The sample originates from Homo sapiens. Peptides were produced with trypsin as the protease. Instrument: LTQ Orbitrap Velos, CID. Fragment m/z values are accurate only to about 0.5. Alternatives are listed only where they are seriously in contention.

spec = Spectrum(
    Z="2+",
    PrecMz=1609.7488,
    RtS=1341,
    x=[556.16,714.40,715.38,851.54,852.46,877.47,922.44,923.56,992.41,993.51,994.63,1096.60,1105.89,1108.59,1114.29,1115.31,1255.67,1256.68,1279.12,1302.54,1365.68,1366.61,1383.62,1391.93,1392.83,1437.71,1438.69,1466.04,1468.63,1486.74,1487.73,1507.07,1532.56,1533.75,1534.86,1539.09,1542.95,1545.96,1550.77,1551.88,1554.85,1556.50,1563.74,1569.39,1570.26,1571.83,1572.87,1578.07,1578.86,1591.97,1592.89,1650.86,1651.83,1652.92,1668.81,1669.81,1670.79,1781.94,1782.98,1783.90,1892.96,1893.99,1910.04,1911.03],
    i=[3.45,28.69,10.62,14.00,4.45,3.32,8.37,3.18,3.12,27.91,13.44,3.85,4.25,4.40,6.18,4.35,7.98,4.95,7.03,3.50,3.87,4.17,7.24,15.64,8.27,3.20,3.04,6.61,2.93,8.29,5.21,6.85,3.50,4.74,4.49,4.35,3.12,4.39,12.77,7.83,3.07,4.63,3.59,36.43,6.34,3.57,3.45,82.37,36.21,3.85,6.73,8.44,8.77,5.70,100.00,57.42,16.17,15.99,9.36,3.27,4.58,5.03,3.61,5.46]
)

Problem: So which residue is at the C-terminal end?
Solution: Arginine, i.e. R.

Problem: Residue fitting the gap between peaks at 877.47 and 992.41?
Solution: For a gap of 114.94, the match is aspartate (D), with residue mass 115.03.

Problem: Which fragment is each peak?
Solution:
y6 714.40
y7 +H 851.54
y8 +A 922.44
y9 +A 993.51
y10 +D 1108.59
y11 +F 1255.67
y12 +Q 1383.62
y14 +ST 1571.83
y15 +P 1668.81
y16 +I 1781.94
y17 +Q 1910.04
y20^2 +EGM 1114.29
y25^2 1391.93
b8 877.47
b9 +D 992.41
b13 1437.71
b14 +I 1550.77
y12-H2O 1365.68
y12-NH3 1366.61
y15-H2O 1650.86
y17-NH3 1892.96
b14-NH3 1533.75
y6+i 715.38
y7+i 852.46
y8+i 923.56
y9+i 994.63
y11+i 1256.68
b13+i 1438.69
b14-NH3+i 1534.86
b14+i 1551.88
y14+i 1572.87
y15+i 1669.81
y16+i 1782.98
y17-NH3+i 1893.99

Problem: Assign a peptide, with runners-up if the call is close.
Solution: AAM[+15.9949]FPETLDEGMQIPSTQFDAAHPTNVQR 0.98